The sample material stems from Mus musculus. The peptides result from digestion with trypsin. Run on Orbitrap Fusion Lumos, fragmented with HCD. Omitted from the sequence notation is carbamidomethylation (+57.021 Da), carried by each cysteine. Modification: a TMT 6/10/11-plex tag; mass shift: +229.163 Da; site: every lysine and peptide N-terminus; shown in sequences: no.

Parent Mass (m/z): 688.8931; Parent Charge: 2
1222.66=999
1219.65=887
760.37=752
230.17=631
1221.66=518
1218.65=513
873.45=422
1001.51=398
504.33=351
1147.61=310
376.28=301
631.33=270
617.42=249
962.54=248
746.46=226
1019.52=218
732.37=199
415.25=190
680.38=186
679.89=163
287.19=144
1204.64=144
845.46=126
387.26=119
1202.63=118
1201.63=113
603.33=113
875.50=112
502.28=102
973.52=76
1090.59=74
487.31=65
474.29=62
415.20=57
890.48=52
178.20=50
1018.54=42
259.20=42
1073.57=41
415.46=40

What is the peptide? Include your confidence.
{"GQSEEIQK": "very strong, 99%"}

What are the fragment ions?
760.37 (b5); 230.17 (tag ion); 873.45 (b6); 1001.51 (b7); 504.33 (y2); 376.28 (y1); 631.33 (b4); 617.42 (y3); 962.54 (y6); 746.46 (y4); 732.37 (a5); 415.25 (b2); 680.38 (precursor-NH3^2+); 679.89 (precursor-H2O^2+); 287.19 (b1); 845.46 (a6); 387.26 (a2); 603.33 (a4); 875.50 (y5); 502.28 (b3); 973.52 (a7); 1090.59 (y7); 487.31 (y2-NH3); 474.29 (a3); 259.20 (a1); 1073.57 (y7-NH3)

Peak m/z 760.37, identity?
The ion at m/z 760.37 is b5, corresponding to the first 5 residues (GQSEE), charge 1+.

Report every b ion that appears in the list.
b1, b2, b3, b4, b5, b6 and b7.

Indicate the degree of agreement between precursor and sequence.
We calculate m/z 688.8929, so the error is +0.3 ppm.